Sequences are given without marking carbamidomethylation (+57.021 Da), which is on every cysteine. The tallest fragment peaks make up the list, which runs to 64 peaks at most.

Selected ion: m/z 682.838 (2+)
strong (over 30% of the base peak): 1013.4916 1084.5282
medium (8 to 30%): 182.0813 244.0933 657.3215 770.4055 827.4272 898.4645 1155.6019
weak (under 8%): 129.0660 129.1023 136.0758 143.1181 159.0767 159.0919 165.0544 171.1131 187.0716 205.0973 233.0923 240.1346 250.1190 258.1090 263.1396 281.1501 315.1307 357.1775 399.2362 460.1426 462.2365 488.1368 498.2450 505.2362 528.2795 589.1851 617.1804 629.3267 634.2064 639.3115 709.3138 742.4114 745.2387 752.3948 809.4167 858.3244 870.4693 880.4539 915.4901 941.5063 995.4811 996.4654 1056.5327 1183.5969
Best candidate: RIEEELGADAVY - very high
Formula: C59H93N15O22; Calculated mass: 1363.6620 Da; Intensity explained: 90%; Cleavages seen: 9 of 11; Taxon: Caenorhabditis elegans
Peak annotations: [(129.0660, "internal GA"), (136.0758, "immonium Y"), (143.1181, "internal LG-CO"), (159.0767, "internal AD-CO"), (171.1131, "internal LG"), (182.0813, "y1"), (187.0716, "internal AD"), (244.0933, "internal GAD"), (258.1090, "internal ADA"), (263.1396, "y2-H2O"), (281.1501, "y2"), (315.1307, "internal GADA"), (357.1775, "internal LGAD"), (399.2362, "b3"), (498.2450, "b9-H2O²⁺"), (528.2795, "b4"), (629.3267, "a5"), (639.3115, "b5-H2O"), (657.3215, "b5"), (742.4114, "a6"), (752.3948, "b6-H2O"), (770.4055, "b6"), (809.4167, "b7-H2O"), (827.4272, "b7"), (870.4693, "a8"), (880.4539, "b8-H2O"), (898.4645, "b8"), (995.4811, "b9-H2O"), (996.4654, "b9-NH3"), (1013.4916, "b9"), (1056.5327, "a10"), (1084.5282, "b10"), (1155.6019, "a11"), (1183.5969, "b11")]

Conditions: The specimen is from Caenorhabditis elegans. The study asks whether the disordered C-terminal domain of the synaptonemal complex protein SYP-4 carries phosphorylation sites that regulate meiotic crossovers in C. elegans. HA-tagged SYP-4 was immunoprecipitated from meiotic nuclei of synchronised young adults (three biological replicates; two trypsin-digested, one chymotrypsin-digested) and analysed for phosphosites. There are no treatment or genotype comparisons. Protease for the digest: chymotrypsin.